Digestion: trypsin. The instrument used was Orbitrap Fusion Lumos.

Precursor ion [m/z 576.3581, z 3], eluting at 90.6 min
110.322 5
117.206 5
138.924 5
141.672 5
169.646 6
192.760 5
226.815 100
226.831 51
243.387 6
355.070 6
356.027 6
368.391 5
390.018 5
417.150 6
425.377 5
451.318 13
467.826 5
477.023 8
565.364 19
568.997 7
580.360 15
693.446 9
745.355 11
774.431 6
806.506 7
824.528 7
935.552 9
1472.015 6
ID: [+304.2071]-FLLQEVLEK[+304.2071] (confidence 99%)
Molecular formula: C69[13C]14H137N13[15N]4O21
Theoretical neutral mass: 1726.0526 Da
Precursor error: -0.1 ppm
Matched intensity: 21%
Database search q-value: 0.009
Measured neutral mass: 1726.052 Da
Fragment ions: 451.318 [y1], 565.364 [b2], 580.360 [y2], 693.446 [y3], 806.506 [b4], 935.552 [b5]